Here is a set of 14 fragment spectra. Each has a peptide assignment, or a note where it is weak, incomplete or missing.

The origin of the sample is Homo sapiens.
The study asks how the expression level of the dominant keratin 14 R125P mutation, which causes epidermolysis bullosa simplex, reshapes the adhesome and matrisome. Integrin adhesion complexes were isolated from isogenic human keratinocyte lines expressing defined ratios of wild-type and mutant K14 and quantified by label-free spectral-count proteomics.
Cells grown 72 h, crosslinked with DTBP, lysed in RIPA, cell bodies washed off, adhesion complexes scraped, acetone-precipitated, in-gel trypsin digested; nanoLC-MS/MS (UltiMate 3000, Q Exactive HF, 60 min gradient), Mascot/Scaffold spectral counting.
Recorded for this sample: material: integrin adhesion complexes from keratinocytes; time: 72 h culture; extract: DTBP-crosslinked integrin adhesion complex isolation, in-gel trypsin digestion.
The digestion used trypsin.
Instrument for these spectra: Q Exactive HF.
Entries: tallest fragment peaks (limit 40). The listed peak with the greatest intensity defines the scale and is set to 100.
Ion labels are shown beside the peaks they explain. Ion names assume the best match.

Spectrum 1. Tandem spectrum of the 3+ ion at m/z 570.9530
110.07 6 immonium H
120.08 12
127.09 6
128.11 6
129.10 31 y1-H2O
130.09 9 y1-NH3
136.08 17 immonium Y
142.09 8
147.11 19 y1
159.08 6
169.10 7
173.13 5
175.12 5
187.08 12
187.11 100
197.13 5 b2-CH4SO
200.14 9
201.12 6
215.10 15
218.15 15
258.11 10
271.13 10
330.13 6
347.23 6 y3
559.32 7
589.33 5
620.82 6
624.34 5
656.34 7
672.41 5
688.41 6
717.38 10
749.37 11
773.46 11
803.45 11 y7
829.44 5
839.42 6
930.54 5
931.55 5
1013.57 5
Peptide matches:
- M(+15.99)LHYM(+15.99)TVDDLLSLK 30%
- DVDSAYMNKVELQAK 10%
- MLH(+15.99)YM(+15.99)TVDDLLSLK 5%
- other 55%

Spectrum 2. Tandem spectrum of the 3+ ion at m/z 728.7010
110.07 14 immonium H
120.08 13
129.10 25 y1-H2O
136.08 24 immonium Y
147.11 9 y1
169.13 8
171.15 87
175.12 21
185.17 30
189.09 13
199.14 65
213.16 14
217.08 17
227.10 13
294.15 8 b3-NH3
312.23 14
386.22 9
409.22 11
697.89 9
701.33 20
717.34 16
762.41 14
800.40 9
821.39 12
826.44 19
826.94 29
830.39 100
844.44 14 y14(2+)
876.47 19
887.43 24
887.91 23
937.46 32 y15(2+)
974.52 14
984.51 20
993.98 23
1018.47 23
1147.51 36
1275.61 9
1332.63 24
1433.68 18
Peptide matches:
- NPVWYQALTHGLN(+0.98)EEQRK 20%
- NPVWYQALTHGLNEEQ(+0.98)RK 20%
- NPVWYQ(+0.98)ALTHGLNEEQRK 15%
- other 45%
The site of the modification is ambiguous.

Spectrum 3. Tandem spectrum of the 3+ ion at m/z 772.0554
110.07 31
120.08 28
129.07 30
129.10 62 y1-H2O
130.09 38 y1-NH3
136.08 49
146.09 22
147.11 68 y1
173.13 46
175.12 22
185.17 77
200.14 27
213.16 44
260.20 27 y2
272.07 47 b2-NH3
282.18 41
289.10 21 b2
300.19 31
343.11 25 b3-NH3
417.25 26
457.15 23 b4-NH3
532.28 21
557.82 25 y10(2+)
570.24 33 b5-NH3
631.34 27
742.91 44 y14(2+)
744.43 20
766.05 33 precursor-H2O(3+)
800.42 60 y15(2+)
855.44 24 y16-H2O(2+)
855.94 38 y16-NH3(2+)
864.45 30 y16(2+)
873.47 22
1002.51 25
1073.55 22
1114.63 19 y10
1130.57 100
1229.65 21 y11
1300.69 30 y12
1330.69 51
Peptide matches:
- QC(+57.02)ANLQN(+0.98)AIADAEQRGELALK 90%
Chemical formula: C95H160N30O35S | Mass error: +2.6 ppm | Intensity explained: 47% | Cleavages seen: 9 of 20 | Taxon: Homo sapiens | Order taken from the database: Q1-C2, A3-L5, A8-I9, A12-A19

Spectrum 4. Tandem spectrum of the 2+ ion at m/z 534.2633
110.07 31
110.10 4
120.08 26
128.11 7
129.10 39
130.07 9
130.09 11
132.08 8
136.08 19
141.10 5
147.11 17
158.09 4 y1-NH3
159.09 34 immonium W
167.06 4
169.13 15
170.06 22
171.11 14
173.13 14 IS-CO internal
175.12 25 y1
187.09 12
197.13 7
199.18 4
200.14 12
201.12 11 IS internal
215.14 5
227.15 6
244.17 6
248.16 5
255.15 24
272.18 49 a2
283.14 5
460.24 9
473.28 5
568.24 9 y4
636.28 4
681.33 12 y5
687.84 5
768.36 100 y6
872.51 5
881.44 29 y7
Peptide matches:
- WISIM(+31.99)TER 90%
Chemical formula: C46H74N12O15S | Mass error: +0.3 ppm | Intensity explained: 45% | Cleavages seen: 5 of 7 | Order taken from the database: M5-E7

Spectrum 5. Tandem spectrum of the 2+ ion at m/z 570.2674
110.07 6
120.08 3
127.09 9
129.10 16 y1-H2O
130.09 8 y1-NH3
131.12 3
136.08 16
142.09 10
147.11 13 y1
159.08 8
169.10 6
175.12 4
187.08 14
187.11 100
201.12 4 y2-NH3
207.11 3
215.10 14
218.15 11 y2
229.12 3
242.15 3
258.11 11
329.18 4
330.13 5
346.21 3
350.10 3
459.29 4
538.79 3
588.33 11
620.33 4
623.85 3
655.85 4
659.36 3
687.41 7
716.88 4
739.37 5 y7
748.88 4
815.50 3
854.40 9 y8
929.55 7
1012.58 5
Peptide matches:
- GDIDAM(+31.99)ISSAK 40%
- other 60%

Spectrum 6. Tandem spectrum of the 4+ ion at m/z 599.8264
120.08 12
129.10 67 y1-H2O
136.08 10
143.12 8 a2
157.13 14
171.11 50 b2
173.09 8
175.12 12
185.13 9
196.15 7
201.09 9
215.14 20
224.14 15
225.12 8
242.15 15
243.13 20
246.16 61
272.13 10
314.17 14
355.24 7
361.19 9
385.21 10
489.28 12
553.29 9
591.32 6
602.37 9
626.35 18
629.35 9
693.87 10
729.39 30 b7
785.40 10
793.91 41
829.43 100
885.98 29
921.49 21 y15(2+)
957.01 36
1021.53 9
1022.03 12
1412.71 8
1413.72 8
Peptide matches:
- VAEVRSSLHSWSLRWVNELK 20%
- ALK(+42.01)EANGYVLFGKPM(+15.99)VVQFAR 20%
- (+42.01)-ALKEANGYVLFGKPM(+15.99)VVQFAR 20%
- other 40%

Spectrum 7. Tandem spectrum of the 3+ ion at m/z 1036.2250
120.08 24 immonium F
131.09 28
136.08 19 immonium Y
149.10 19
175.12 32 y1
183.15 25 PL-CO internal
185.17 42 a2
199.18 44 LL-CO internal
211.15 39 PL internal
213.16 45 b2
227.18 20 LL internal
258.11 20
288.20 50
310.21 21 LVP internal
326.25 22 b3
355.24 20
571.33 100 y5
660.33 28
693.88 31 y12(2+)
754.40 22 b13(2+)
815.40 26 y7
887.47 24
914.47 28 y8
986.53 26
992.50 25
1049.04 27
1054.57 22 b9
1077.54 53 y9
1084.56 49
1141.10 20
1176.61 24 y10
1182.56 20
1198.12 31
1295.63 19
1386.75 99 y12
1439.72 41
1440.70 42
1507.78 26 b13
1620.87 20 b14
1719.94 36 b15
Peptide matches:
- IVLLDESFHPLNELVPLVYVEDPKGNR as its M+1 isotope 90%
Chemical formula: C143H225N35O42 | Intensity explained: 63% | Cleavages seen: 12 of 26 | Taxon: Bos taurus | Order taken from the database: I1-V2, L4-H9, P10-E13, P16-L17, E21-D22, P23-N26

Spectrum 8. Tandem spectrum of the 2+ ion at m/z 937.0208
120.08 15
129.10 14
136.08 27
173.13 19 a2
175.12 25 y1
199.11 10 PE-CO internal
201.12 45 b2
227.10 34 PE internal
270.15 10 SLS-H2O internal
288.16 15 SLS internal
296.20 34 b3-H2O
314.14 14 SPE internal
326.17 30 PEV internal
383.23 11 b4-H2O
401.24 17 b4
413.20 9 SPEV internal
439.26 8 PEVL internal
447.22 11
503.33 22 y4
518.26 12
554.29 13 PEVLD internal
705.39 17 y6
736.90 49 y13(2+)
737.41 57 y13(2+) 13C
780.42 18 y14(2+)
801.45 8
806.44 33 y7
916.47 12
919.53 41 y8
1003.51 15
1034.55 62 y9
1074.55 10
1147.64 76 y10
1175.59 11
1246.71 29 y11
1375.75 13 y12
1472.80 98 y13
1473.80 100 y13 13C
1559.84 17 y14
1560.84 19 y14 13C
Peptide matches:
- LSLSPEVLDLTSN(+0.98)SLKR 98%
Chemical formula: C81H141N21O29 | Mass error: +3.5 ppm | Intensity explained: 88% | Cleavages seen: 12 of 16 | Taxon: Homo sapiens | Order taken from the database: L1-S2, S12-N13, S14-K16

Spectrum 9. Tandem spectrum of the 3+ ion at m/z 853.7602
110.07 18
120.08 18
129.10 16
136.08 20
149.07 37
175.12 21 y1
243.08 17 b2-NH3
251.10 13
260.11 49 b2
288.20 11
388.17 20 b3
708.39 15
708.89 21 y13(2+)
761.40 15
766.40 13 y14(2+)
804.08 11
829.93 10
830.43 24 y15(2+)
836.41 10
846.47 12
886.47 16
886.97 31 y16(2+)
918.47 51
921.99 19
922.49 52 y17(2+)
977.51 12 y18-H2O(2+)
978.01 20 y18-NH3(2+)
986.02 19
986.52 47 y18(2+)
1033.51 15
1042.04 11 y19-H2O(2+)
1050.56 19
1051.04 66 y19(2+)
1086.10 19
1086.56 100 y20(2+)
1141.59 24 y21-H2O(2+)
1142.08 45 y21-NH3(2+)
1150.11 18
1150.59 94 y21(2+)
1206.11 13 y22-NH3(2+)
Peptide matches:
- MQQAEQALQDILRDAQ(+0.98)ISEGASR 25%
- MQQAEQALQ(+0.98)DILRDAQISEGASR 20%
- other 55%
The site of the modification is ambiguous.

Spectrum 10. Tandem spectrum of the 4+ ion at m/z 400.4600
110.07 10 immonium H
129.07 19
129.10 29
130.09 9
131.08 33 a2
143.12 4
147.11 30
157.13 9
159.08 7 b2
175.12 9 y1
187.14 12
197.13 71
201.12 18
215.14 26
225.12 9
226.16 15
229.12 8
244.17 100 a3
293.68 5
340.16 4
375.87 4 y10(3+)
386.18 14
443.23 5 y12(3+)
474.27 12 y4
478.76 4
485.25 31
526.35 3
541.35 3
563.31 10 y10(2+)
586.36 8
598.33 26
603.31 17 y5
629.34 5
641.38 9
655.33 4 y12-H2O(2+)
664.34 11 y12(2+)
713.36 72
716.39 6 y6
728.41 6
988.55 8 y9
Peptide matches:
- SAISN(+0.98)HGSKIEGLER 95%
Chemical formula: C66H111N21O25 | Mass error: +3.1 ppm | Intensity explained: 35% | Cleavages seen: 8 of 14 | Taxon: Homo sapiens | Order taken from the database: S1-A2, S4-N5, G7-K9, G12-E14

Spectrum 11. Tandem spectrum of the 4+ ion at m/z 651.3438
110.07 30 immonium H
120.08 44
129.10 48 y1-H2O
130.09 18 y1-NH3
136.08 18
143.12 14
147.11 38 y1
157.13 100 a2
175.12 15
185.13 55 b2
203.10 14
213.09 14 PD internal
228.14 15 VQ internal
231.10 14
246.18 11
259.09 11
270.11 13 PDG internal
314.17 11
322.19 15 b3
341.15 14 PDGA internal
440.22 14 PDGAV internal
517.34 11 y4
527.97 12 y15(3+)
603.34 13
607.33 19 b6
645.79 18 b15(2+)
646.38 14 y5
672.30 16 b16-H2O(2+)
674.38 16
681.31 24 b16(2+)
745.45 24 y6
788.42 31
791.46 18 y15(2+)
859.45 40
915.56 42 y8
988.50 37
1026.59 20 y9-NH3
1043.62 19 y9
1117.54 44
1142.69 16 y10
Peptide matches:
- ALHEGVGSGS(-18.01)GSPDGAVVQGLVEKLEK 30%
- ALHEGVGSGSGS(-18.01)PDGAVVQGLVEKLEK 30%
- ALHEGVGS(-18.01)GSGSPDGAVVQGLVEKLEK 25%
- other 15%
The site of the modification is ambiguous.
Taxon: Homo sapiens

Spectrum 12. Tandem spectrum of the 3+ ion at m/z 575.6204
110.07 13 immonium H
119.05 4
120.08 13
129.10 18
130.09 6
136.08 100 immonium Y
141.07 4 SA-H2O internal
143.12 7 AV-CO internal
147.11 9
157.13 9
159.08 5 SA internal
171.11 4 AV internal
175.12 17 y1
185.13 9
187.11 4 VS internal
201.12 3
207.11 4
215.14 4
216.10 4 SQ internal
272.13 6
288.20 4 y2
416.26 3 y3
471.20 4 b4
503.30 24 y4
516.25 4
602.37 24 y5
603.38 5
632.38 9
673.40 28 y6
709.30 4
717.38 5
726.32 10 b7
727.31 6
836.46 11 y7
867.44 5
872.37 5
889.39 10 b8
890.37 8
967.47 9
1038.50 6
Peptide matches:
- GYHP(+15.99)PSAYYAVSQLR 35%
- GYH(+15.99)PPSAYYAVSQLR 30%
- GYHPP(+15.99)SAYYAVSQLR 10%
- other 25%
The site of the modification is ambiguous.

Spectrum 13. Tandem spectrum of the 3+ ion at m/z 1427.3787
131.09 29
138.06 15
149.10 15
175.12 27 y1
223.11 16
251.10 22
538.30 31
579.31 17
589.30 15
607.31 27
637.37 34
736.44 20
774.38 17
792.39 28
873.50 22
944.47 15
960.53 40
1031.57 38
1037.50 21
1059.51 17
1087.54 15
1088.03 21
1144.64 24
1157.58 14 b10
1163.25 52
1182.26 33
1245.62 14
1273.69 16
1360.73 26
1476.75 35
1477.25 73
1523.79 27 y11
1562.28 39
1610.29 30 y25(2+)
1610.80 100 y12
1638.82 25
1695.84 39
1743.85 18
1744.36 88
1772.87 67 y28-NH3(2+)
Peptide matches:
- IMVMENVN(+0.98)KPQLWNIFNQVTMHSQDVRHHRFC(+57.02)LR as its M+1 isotope 20%
- IMVMEN(+0.98)VNKPQLWNIFNQVTMHSQDVRHHRFC(+57.02)LR as its M+1 isotope 15%
- IMVMENVNKPQLWNIFNQVTMHSQDVRHHRFC(+57.02)LR as its M+2 isotope 5%
- IMVMENVNKPQLWNIFN(+0.98)QVTMHSQDVRHHRFC(+57.02)LR as its M+1 isotope 5%
- other 55%
The extra dalton could be deamidation or an isotope peak.

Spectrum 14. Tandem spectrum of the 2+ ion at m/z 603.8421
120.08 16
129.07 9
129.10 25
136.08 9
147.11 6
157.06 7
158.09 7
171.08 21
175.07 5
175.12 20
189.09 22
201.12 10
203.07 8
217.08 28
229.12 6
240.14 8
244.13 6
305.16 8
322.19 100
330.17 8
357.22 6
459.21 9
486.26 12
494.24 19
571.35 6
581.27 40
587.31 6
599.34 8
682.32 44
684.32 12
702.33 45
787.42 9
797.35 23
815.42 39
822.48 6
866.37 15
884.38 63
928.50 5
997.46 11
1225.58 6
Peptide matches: no peptide assigned